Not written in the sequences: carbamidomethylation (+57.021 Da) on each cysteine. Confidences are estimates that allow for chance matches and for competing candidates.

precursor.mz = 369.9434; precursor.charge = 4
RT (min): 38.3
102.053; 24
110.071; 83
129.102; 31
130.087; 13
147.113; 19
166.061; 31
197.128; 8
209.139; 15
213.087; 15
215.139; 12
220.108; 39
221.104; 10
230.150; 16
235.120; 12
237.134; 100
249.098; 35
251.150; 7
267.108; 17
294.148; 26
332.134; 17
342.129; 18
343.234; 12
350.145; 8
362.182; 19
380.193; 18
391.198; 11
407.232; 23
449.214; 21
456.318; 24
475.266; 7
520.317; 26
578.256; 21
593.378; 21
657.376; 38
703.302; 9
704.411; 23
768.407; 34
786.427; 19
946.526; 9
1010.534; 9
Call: VHPDEIEHLIM(ox)K [near certain]
Chemical formula: C65H105N17O20S
Bond coverage: 8 of 11
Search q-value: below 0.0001
Protein match: PCI domain-containing protein (SMACR_03510, A0A8S8ZHX5)
Taxon: Sordaria macrospora
Labelled peaks:
y1	147.113
y2	294.148
y3	407.232
y4	520.317
y5	657.376
b2	237.134
b4	449.214
b5	578.256
y1-H2O	129.102
y1-NH3	130.087
y2-CH4SO	230.150
y3-CH4SO	343.234
y4-CH4SO	456.318
y5-CH4SO	593.378
y6-H2O	768.407
y8-H2O	1010.534
a2	209.139
int(PD)	213.087
int(HP)	235.120
int(EH-H2O)	249.098
int(HL)	251.150
int(EH)	267.108
int(PDE)	342.129
int(HPD)	350.145
int(IEH-H2O)	362.182
int(IEH)	380.193
imm H	110.071

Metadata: The origin of the sample is Sordaria macrospora. Sample details: strain: R19027 (wild type); genotype: wild type; genome: PRJNA391581; material: mycelium; time: 7 days; medium: BMM liquid medium; method: trypsin digestion, pH 8. Proteolytic enzyme: trypsin.